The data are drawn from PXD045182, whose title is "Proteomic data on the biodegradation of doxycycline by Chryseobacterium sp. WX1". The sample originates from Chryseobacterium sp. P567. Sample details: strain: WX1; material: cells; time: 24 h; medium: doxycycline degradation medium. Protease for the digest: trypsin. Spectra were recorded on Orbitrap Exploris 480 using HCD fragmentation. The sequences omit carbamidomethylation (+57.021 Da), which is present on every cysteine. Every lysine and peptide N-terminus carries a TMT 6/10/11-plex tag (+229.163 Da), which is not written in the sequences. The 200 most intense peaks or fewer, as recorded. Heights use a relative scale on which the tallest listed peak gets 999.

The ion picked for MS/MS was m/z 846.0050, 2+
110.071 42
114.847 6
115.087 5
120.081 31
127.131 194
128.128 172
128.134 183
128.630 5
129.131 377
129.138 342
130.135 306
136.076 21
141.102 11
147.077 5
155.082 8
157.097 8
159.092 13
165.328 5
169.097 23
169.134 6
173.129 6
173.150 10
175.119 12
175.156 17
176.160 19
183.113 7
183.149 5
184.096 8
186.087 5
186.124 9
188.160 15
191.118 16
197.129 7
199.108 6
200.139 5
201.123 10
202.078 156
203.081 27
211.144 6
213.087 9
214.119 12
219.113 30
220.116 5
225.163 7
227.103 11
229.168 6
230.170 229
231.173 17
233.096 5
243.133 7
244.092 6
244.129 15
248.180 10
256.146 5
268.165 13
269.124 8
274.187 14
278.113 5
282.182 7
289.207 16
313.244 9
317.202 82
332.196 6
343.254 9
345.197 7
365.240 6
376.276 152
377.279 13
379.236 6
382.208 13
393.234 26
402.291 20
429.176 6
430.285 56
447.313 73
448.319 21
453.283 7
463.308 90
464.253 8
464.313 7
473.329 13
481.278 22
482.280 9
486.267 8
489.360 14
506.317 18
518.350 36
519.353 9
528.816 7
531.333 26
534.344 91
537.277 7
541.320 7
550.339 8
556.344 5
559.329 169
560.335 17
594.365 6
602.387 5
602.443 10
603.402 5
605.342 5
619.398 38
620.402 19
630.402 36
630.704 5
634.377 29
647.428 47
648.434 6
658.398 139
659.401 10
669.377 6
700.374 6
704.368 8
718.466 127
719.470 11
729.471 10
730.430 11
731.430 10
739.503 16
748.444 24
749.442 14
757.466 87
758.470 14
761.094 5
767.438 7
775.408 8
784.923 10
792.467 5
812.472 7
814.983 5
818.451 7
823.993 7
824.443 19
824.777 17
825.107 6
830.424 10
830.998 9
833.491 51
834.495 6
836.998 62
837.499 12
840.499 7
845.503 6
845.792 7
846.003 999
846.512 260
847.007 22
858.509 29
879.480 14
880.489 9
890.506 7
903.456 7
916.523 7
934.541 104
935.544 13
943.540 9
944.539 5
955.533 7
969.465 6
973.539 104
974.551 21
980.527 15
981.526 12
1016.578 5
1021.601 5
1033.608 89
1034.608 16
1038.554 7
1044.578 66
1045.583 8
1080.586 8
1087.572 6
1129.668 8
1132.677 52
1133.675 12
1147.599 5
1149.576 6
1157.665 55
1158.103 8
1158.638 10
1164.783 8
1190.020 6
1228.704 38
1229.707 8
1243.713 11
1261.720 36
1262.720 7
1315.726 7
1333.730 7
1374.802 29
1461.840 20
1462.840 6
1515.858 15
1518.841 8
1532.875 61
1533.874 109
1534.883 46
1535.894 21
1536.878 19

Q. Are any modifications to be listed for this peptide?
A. No, nothing to report.

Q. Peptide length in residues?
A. 12 residues in total.

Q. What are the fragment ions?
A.
* 127.13 = tag reporter
* 128.13 = tag reporter
* 128.13 = tag reporter
* 129.13 = tag reporter
* 129.14 = tag reporter
* 130.14 = tag reporter
* 173.13 = internal VT-28
* 183.11 = internal VT-18
* 201.12 = internal VT
* 230.17 = tag ion
* 231.17 = tag ion M+1
* 243.13 = internal LE
* 289.21 = a1
* 317.20 = b1
* 376.28 = y1
* 377.28 = y1 M+1
* 402.29 = a2
* 430.29 = b2
* 463.31 = y2
* 464.31 = y2 M+1
* 531.33 = a3
* 534.34 = y3
* 541.32 = b3-18
* 559.33 = b3
* 560.34 = b3 M+1
* 630.40 = y4-17
* 647.43 = y4
* 648.43 = y4 M+1
* 658.40 = b4
* 659.40 = b4 M+1
* 718.47 = y5
* 719.47 = y5 M+1
* 729.47 = a5
* 757.47 = b5
* 758.47 = b5 M+1
* 833.49 = y6
* 834.50 = y6 M+1
* 837.00 = precursor-18(2+)
* 837.50 = precursor-18(2+) M+1
* 840.50 = b6-18
* 846.00 = precursor(2+)
* 846.51 = precursor(2+) M+1
* 847.01 = precursor(2+) M+2
* 858.51 = b6
* 916.52 = y7-18
* 934.54 = y7
* 935.54 = y7 M+1
* 955.53 = b7-18
* 973.54 = b7
* 1016.58 = y8-17
* 1033.61 = y8
* 1034.61 = y8 M+1
* 1044.58 = b8
* 1045.58 = b8 M+1
* 1129.67 = a9
* 1132.68 = y9
* 1133.68 = y9 M+1
* 1157.67 = b9
* 1228.70 = b10
* 1229.71 = b10 M+1
* 1243.71 = y10-18
* 1261.72 = y10
* 1262.72 = y10 M+1
* 1315.73 = b11
* 1374.80 = y11

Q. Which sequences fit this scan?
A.
#1 SLEVVTDALASK | 99%

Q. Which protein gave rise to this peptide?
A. Small ribosomal subunit protein uS4 (rpsD, A0A0N0IVD3, Chryseobacterium indologenes), residues 150 to 161.